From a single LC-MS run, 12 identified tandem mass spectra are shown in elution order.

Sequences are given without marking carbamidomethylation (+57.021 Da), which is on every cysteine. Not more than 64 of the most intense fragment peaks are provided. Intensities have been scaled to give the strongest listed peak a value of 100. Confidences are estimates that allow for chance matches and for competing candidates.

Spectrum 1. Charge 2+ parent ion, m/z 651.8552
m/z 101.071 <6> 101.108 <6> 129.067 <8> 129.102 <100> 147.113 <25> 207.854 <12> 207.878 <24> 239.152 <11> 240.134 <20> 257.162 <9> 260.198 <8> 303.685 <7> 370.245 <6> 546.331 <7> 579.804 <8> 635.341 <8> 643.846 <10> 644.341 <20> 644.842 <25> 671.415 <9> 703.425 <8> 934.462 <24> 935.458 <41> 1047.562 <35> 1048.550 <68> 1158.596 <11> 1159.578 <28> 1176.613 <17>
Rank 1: KQLSGDQQASLK
P(correct): 90%
Share of listed intensity explained: 35%
Interpreted peaks: 129.102 (y1-H2O) | 147.113 (y1) | 240.134 (b2-NH3) | 239.152 (b2-H2O) | 257.162 (b2) | 260.198 (y2) | 546.331 (y5) | 101.071 (Imm-Q) | 101.108 (a1) | 370.245 (b3)

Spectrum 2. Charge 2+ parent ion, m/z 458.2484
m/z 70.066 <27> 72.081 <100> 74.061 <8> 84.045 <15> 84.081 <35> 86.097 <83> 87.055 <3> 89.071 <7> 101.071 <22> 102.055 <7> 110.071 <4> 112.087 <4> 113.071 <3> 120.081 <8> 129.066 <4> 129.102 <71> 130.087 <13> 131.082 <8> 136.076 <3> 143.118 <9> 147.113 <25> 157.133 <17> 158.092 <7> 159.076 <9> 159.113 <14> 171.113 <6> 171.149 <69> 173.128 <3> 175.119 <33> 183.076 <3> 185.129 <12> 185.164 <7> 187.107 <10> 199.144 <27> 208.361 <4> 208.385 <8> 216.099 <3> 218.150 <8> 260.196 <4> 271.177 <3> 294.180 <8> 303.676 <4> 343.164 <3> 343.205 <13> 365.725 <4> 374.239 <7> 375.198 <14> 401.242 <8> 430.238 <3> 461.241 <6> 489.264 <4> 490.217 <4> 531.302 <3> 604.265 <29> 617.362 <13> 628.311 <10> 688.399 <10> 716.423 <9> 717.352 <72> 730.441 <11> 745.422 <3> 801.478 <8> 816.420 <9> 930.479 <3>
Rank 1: VVLNDAER
P(correct): 99%
Share of listed intensity explained: 49%
Interpreted peaks: 72.081 (Imm-V) | 86.097 (Imm-L/I) | 717.352 (y6) | 171.149 (a2) | 175.119 (y1) | 604.265 (y5) | 199.144 (b2) | 84.045 (Imm-E-H2O) | 375.198 (y3) | 816.420 (y7) | 102.055 (Imm-E) | 158.092 (y1-NH3) | 112.087 (Imm-R-NH3) | 87.055 (Imm-N) | 343.164 (internal LND)
Likely also present: IAIKDAGVK (2+, m/z 457.79): 147.113 (y1) | 185.129 (b2) | 374.239 (y4) | 489.264 (y5) | 617.362 (y6) | 730.441 (y7) | 801.478 (y8)

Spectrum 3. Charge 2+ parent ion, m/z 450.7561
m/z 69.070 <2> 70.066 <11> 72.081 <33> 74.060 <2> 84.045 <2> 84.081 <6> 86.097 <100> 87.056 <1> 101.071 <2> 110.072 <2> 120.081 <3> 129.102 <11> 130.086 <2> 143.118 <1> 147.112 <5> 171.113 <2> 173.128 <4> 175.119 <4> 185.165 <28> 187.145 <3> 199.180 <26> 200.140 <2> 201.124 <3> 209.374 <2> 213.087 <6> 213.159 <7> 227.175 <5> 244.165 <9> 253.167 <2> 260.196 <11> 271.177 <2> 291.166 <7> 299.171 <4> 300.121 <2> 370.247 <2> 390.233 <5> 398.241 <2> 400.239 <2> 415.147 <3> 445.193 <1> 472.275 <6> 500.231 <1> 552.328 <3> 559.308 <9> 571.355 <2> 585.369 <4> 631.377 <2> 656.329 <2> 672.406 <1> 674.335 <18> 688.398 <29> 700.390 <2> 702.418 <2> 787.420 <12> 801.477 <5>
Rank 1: LLDSPDIK
P(correct): 99%
Share of listed intensity explained: 55%
Interpreted peaks: 86.097 (Imm-L/I) | 199.180 (a2) | 674.335 (y6) | 787.420 (y7) | 70.066 (Imm-P) | 260.196 (y2) | 129.102 (y1-H2O) | 559.308 (y5) | 84.081 (Imm-K-NH3) | 472.275 (y4) | 213.087 (internal PD) | 147.112 (y1) | 227.175 (b2) | 415.147 (internal DSPD) | 130.086 (y1-NH3) | 300.121 (internal DSP) | 656.329 (y6-H2O)

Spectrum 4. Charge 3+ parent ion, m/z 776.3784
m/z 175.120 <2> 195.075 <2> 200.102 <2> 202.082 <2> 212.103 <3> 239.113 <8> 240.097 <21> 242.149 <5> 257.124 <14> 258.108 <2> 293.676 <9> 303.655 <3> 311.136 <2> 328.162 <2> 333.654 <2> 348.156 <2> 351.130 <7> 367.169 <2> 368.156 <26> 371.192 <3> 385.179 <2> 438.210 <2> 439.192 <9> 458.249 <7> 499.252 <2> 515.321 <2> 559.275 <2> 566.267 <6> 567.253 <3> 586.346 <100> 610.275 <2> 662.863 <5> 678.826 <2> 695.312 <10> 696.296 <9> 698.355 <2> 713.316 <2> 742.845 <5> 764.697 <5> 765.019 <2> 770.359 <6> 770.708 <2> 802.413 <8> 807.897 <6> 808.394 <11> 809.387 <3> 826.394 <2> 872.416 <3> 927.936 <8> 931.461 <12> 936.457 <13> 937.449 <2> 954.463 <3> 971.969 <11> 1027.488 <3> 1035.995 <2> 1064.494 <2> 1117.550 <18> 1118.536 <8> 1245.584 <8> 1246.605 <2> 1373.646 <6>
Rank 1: QQQAQELQQQWETDPRWK
P(correct): 99%
Share of listed intensity explained: 86%
Protein match: Isocitrate lyase (aceA, A0AA88Z6A3)
Interpreted peaks: 586.346 (y4) | 368.156 (b3-NH3) | 240.097 (b2-NH3) | 1117.550 (y8) | 257.124 (b2) | 936.457 (y14 2+) | 931.461 (y7) | 971.969 (y15 2+) | 808.394 (b7-H2O) | 695.312 (b6-H2O) | 439.192 (b4-NH3) | 293.676 (y4 2+) | 696.296 (b6-NH3) | 1245.584 (y9) | 802.413 (y6) | 239.113 (b2-H2O) | 927.936 (y14-NH3 2+) | 770.359 (parent-H2O 3+) | 807.897 (y12 2+) | 566.267 (b5-H2O) | 1373.646 (y10) | 242.149 (internal LQ) | 742.845 (y11-NH3 2+) | 954.463 (b8) | 1027.488 (y16-NH3 2+) | 809.387 (b7-NH3) | 872.416 (y13 2+) | 567.253 (b5-NH3) | 371.192 (internal QEL) | 1035.995 (y16 2+) | 499.252 (internal QELQ) | 678.826 (y10-NH3 2+) | 770.708 (parent-NH3 3+) | 937.449 (b8-NH3) | 385.179 (b3) | 367.169 (b3-H2O) | 713.316 (b6) | 258.108 (internal QE) | 826.394 (b7) | 1064.494 (b9-H2O) | 559.275 (y8 2+) | 438.210 (b4-H2O) | 200.102 (internal QA) | 328.162 (internal QQA)

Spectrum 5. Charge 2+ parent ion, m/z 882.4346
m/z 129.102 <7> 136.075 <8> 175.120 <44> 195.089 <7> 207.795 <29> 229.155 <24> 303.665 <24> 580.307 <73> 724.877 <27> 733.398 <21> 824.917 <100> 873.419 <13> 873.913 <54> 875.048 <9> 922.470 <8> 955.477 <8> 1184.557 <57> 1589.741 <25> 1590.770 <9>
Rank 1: DAEREQILNDYLER
P(correct): 90%
Share of listed intensity explained: 76%
Interpreted peaks: 824.917 (y13 2+) | 580.307 (y4) | 1184.557 (b10) | 873.913 (parent-NH3 2+) | 175.120 (y1) | 724.877 (y11 2+) | 1589.741 (b13) | 873.419 (parent-H2O 2+) | 136.075 (Imm-Y) | 922.470 (y7) | 955.477 (b8)

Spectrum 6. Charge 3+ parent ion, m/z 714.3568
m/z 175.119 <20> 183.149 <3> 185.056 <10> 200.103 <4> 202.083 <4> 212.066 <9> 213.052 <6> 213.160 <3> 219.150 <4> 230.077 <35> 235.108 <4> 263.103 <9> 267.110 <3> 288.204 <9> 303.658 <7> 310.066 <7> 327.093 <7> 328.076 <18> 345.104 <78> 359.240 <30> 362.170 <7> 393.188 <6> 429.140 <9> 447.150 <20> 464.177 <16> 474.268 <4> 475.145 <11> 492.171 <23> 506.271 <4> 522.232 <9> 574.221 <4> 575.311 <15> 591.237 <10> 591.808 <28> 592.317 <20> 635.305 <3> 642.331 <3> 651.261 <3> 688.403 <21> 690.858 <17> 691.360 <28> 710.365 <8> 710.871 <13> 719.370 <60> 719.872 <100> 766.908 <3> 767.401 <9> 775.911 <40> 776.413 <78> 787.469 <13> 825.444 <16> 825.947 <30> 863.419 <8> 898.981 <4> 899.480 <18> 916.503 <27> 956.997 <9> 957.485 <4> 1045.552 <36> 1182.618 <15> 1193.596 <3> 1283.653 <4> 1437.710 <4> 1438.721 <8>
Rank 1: DNDFVIGPTHEEVITDIAR
P(correct): 99%
Share of listed intensity explained: 76%
Protein match: Proline--tRNA ligase (proS, A0A8I1DQK9)
Interpreted peaks: 719.872 (y13 2+ isotope) | 345.104 (b3) | 719.370 (y13 2+) | 775.911 (y14 2+) | 1045.552 (y9) | 230.077 (b2) | 359.240 (y3) | 825.947 (y15 2+ isotope) | 591.808 (y10 2+) | 916.503 (y8) | 492.171 (b4) | 688.403 (y6) | 175.119 (y1) | 899.480 (y8-NH3) | 328.076 (b3-NH3) | 690.858 (y12 2+) | 825.444 (y15 2+) | 464.177 (a4) | 575.311 (y5) | 1182.618 (y10) | 787.469 (y7) | 710.871 (y13-H2O 2+ isotope) | 475.145 (b4-NH3) | 591.237 (b5) | 263.103 (internal DF) | 212.066 (b2-H2O) | 767.401 (y14-NH3 2+) | 710.365 (y13-H2O 2+) | 327.093 (b3-H2O) | 362.170 (internal DFV) | 393.188 (internal GPTH) | 213.052 (b2-NH3) | 474.268 (y4) | 202.083 (a2) | 898.981 (y16 2+) | 235.108 (internal DF-CO) | 1283.653 (y11) | 574.221 (b5-NH3) | 642.331 (y11 2+) | 213.160 (internal VI) | 267.110 (internal HE) | 766.908 (y14-H2O 2+)

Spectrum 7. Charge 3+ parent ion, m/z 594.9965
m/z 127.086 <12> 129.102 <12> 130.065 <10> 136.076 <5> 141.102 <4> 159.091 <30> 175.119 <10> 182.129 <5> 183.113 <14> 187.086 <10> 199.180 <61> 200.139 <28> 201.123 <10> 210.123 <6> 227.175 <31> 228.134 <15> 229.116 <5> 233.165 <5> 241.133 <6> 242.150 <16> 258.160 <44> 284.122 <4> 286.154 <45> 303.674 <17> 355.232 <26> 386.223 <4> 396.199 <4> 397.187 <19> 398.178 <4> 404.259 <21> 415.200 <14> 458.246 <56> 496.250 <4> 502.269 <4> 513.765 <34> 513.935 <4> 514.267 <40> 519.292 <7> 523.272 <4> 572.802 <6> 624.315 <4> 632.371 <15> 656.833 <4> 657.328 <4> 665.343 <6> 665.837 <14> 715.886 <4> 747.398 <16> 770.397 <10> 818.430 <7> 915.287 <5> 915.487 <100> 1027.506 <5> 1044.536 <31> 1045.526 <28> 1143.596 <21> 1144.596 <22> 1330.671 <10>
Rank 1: LLQVWVEPADLDKTR
P(correct): 99%
Share of listed intensity explained: 79%
Interpreted peaks: 915.487 (y8) | 199.180 (a2) | 458.246 (y8 2+) | 286.154 (internal VW) | 258.160 (y2-H2O) | 514.267 (internal VWVE) | 513.765 (y9-H2O 2+) | 1044.536 (y9) | 227.175 (b2) | 159.091 (Imm-W) | 200.139 (internal QV-CO) | 355.232 (b3) | 1144.596 (y10 isotope) | 404.259 (y3) | 1143.596 (y10) | 397.187 (internal WVE-H2O) | 242.150 (internal LQ) | 747.398 (y6) | 632.371 (y5) | 228.134 (internal QV) | 415.200 (internal WVE) | 175.119 (y1) | 770.397 (y13-NH3 2+) | 201.123 (internal VE-CO) | 519.292 (y4) | 818.430 (y7) | 665.343 (y11 2+) | 1027.506 (y9-NH3) | 229.116 (internal VE) | 284.122 (internal PAD) | 656.833 (y11-NH3 2+) | 502.269 (y4-NH3)

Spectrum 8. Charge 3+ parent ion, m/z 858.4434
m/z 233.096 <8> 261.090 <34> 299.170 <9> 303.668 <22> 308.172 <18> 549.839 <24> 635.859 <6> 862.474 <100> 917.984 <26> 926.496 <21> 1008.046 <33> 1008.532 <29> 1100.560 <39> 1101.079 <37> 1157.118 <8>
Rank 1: MEIGQYQPNLEGDGLRIGIVQSR
P(correct): 90%
Share of listed intensity explained: 74%
Interpreted peaks: 862.474 (y16 2+) | 1100.560 (y20 2+) | 261.090 (b2) | 1008.046 (y18 2+) | 917.984 (y17-NH3 2+) | 549.839 (y10 2+) | 926.496 (y17 2+) | 299.170 (internal IGQ) | 233.096 (a2) | 1157.118 (y21 2+) | 635.859 (y12 2+)

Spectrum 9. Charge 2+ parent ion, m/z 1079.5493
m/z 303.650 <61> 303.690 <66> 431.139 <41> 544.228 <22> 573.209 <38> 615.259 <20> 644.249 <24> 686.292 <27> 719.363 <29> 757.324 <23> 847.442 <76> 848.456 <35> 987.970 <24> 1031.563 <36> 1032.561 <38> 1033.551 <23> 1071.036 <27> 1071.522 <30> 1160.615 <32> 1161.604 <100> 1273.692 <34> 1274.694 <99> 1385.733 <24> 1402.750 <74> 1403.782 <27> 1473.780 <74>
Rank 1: LADDEAAAQLEAIKNSIEEK
P(correct): 90%
Share of listed intensity explained: 37%
Interpreted peaks: 847.442 (y7) | 431.139 (internal ADDE) | 1032.561 (y9 isotope) | 1031.563 (y9) | 1273.692 (y11) | 1160.615 (y10) | 719.363 (y6) | 1071.036 (parent-NH3 2+) | 686.292 (b7) | 757.324 (b8) | 544.228 (b5) | 615.259 (b6)

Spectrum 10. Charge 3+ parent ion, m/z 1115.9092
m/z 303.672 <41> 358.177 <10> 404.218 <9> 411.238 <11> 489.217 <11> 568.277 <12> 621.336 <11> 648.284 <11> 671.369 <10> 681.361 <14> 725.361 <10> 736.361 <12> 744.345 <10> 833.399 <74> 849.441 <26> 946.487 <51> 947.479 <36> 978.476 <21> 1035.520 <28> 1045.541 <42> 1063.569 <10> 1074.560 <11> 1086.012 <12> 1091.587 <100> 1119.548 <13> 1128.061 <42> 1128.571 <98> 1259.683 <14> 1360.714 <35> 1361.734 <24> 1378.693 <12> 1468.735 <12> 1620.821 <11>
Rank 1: NKPAPQNLDIPPYMFTSATTLVIGKDEKGEA
P(correct): 90%
Share of listed intensity explained: 72%
Interpreted peaks: 1091.587 (b10) | 1128.571 (y21 2+ isotope) | 833.399 (y8) | 946.487 (y9) | 1045.541 (y10) | 1128.061 (y21 2+) | 1360.714 (y13) | 1035.520 (b19-NH3 2+) | 681.361 (internal PQNLDI) | 1259.683 (y12) | 1119.548 (y21-NH3 2+) | 568.277 (internal PQNLD) | 1086.012 (b20-NH3 2+) | 1074.560 (b10-NH3) | 648.284 (y6) | 411.238 (b4) | 621.336 (y12-H2O 2+) | 489.217 (internal PPYM) | 358.177 (internal PPY) | 404.218 (y4)

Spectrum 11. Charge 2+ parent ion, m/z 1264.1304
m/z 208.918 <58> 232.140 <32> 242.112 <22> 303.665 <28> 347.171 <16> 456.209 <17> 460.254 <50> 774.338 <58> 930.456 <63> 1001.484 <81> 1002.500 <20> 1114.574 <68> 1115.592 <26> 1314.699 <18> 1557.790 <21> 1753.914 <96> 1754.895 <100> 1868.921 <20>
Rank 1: TGTVNWDPVDQTVLANEQVIDGR
P(correct): 90%
Share of listed intensity explained: 71%
Interpreted peaks: 1753.914 (y16) | 1001.484 (y9) | 1114.574 (y10) | 930.456 (y8) | 774.338 (b7) | 460.254 (y4) | 232.140 (y2) | 242.112 (b3-H2O) | 1557.790 (y14) | 1868.921 (y17) | 1314.699 (y12) | 456.209 (b5-NH3) | 347.171 (y3)

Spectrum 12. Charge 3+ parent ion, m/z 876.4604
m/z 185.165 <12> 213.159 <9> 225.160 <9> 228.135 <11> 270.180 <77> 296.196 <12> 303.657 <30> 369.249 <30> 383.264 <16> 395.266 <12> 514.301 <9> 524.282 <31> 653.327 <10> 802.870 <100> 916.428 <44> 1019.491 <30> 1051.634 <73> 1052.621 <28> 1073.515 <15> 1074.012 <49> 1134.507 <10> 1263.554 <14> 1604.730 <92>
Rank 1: IGVLVGSGIGGLPMIEDTHQTYVDR
P(correct): 90%
Share of listed intensity explained: 65%
Interpreted peaks: 802.870 (y13 2+) | 1604.730 (y13) | 270.180 (b3) | 916.428 (y16 2+) | 369.249 (internal GVLV) | 1019.491 (y8) | 383.264 (b4) | 1073.515 (y20 2+) | 1263.554 (y10) | 185.165 (internal VL-CO) | 228.135 (internal GIG) | 653.327 (y5) | 1134.507 (y9) | 213.159 (internal VL)

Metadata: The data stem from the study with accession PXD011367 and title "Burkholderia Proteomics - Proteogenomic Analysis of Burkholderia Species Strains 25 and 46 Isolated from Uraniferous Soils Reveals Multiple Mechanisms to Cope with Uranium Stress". The sample was prepared from Burkholderia sp. H5.7(2011). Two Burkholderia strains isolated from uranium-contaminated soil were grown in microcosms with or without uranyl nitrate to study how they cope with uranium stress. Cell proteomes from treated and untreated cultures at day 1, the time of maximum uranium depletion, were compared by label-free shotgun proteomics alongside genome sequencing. Sample conditions: strain: SRS-46; genome: SAMN08567954; material: cells; treatment: uranyl nitrate; dose: 1000 µM uranium; time: 1 day; medium: 4 M medium with 0.04% yeast extract. Protease: trypsin. For these measurements the instrument was Q Exactive.